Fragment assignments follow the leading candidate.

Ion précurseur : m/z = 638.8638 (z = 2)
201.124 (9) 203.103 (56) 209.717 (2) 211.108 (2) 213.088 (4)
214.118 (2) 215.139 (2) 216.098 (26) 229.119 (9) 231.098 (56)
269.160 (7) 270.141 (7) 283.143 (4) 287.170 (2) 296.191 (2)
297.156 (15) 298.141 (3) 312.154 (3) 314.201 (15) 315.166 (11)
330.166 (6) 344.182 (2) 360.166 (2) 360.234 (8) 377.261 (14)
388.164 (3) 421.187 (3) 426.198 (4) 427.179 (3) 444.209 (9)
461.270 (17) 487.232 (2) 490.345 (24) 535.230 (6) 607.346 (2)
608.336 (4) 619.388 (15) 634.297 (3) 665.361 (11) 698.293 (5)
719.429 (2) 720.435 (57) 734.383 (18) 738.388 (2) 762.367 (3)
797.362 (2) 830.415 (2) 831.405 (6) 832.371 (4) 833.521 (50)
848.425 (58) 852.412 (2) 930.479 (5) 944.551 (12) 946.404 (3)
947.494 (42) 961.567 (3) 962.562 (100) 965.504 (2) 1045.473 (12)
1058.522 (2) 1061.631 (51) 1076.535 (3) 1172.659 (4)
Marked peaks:
* 377.261 = y3
* 490.345 = y4
* 619.388 = y5
* 720.435 = y6
* 833.521 = y7
* 962.562 = y8
* 1061.631 = y9
* 216.098 = b2
* 315.166 = b3
* 444.209 = b4
* 360.234 = y3-NH3
* 944.551 = y8-H2O
* 297.156 = b3-H2O
* 298.141 = b3-NH3
* 426.198 = b4-H2O
* 427.179 = b4-NH3
* 287.170 = a3
* 201.124 = int TV
* 203.103 = int TE-CO
* 211.108 = int VE-H2O
* 213.088 = int TE-H2O
* 215.139 = int IT
* 229.119 = int VE
* 231.098 = int TE
* 312.154 = int TVE-H2O
* 330.166 = int TVE
* 344.182 = int EIT
Likeliest peptide: NTVEITELPVR[+6.0201]
Match probability: 0.99
Modified residues: a heavy SILAC label on R11
Calculated mass: 1275.7130 Da
Precursor mass error: +0.0 ppm
Explained intensity: 67%
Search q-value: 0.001
Taxon: Homo sapiens
Observed mass: 1275.713 Da

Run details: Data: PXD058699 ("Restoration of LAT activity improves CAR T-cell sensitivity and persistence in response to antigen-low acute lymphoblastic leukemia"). The sample was prepared from Homo sapiens. Proteolysis: trypsin. Source instrument: Q Exactive HF-X. These are deconvoluted peaks, so an ion of higher charge, the precursor included, can appear at its 1+ m/z.